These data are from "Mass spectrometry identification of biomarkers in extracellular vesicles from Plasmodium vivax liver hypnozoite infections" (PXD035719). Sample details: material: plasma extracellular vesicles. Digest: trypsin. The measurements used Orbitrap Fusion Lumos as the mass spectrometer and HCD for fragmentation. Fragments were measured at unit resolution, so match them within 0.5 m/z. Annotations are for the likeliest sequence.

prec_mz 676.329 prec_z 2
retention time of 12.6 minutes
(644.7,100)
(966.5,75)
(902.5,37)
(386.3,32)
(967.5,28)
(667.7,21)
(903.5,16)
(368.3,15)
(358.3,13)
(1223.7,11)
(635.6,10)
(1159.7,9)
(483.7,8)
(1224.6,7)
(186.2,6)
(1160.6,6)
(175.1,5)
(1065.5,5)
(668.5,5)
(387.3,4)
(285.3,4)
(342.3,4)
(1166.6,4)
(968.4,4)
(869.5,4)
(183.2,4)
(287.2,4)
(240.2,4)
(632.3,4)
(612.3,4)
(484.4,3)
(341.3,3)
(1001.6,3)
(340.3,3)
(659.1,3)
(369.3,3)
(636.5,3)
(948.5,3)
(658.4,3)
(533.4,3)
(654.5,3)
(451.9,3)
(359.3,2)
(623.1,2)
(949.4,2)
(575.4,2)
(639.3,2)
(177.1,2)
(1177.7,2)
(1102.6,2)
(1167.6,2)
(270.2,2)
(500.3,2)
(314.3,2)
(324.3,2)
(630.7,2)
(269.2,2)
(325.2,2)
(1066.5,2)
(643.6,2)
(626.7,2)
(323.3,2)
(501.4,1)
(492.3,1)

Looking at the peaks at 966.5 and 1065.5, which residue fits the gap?
They sit 99.0 apart, and that matches valine (V) (residue mass 99.1).

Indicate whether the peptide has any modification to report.
Yes; oxidation on M8.

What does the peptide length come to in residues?
Its length is 12 residues.

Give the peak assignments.
- y(1), 175.1
- y(4), 492.3
- y(5), 639.3
- y(7), 869.5
- y(8), 966.5
- y(8)++, 483.7
- y(9), 1065.5
- y(9)++, 533.4
- y(10), 1166.6
- y(11), 1223.7
- y(11)++, 612.3
- b(2), 186.2
- b(4), 386.3
- b(11), 1177.7
- y(8)-H2O, 948.5
- b(3)-H2O, 269.2
- b(3)-NH3, 270.2
- b(4)-H2O, 368.3
- b(11)-H2O, 1159.7
- a(4), 358.3
- precursor-H2O++, 667.7
- y(8) isotope, 967.5
- y(9) isotope, 1066.5
- y(10) isotope, 1167.6
- y(11) isotope, 1224.6

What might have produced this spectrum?
KGTVPTEM[Oxidation]STER 0.99

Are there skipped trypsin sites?
n = 1; after K1.

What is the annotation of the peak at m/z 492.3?
It is y(4) at m/z 492.3: the last 4 residues (STER), charge 1+.

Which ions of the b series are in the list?
b2, b4 and b11.